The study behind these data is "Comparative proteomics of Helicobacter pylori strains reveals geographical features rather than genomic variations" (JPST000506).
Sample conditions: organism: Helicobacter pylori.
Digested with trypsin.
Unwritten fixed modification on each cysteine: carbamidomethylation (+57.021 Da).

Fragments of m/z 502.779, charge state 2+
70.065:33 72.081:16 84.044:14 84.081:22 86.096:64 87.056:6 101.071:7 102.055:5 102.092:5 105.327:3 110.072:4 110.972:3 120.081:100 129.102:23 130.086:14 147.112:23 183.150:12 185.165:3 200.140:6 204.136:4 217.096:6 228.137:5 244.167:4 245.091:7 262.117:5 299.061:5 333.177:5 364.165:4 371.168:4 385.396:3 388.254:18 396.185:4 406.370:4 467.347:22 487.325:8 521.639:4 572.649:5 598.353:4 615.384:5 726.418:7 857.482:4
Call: FNQQVGAIK
Est. probability: 0.99
Other candidates: none found
Chemical formula: C45H73N13O13
Calculated mass: 1003.5451 Da
Intensity explained: 71%
Bond coverage: 6 of 8
Fragment ions: y1 (147.112) | y4 (388.254) | y5 (487.325) | y5++ (244.167) | y6 (615.384) | y8 (857.482) | b2 (262.117) | y1-H2O (129.102) | y1-NH3 (130.086) | y6-NH3 (598.353) | y7-NH3 (726.418) | b2-NH3 (245.091) | int(NQQ) (371.168) | immonium V (72.081) | immonium Q-NH3 (84.044) | immonium K-NH3 (84.081) | immonium L/I (86.096) | immonium N (87.056) | immonium Q (101.071) | immonium F (120.081)